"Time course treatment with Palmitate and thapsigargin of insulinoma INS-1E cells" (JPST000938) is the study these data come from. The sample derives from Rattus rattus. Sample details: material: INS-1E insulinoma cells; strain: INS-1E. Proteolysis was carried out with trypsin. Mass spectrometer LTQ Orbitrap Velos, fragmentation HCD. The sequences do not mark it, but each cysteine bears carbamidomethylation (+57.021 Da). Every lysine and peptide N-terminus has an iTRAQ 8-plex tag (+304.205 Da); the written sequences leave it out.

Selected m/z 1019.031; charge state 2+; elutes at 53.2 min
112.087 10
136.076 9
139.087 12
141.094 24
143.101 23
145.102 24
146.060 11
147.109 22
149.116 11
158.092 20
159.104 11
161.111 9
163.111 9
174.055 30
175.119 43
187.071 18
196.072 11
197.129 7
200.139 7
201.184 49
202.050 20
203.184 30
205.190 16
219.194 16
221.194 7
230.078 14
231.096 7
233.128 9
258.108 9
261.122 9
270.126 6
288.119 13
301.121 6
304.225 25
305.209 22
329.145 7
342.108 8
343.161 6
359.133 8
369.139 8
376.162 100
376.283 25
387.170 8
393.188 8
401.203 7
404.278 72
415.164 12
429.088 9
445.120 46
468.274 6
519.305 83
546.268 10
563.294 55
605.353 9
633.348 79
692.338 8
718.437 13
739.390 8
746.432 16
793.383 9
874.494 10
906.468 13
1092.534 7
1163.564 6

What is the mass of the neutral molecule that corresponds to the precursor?
2036.047 Da, found by subtracting 1.00728 from the m/z and multiplying the difference by 2.

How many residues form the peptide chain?
The peptide is 15 residues long.

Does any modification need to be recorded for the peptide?
Yes (dioxidation on W14).

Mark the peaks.
175.119 y1 +R, 393.188 y2 +W[Dioxidation], 563.294 y4 +GI, 692.338 y5 +E, 793.383 y6 +T, 906.468 y7 +L, 1092.534 y9 +GE, 1163.564 y10 +A, 404.278 b1 +V, 519.305 b2 +D, 633.348 b3 +N, 746.432 b4 +I, 874.494 b5 +Q, 158.092 y1-NH3, 376.162 y2-NH3, 546.268 y4-NH3, 376.283 a1, 605.353 a3, 718.437 a4, 187.071 internal-GE, 230.078 internal-DN, 231.096 internal-TE, 258.108 internal-AGE, 288.119 internal-TEG, 343.161 internal-DNI, 401.203 internal-GELT, 112.087 imm. R-NH3, 305.209 tag ion

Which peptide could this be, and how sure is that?
  VDNIQAGELTEGIW[Dioxidation]R	0.90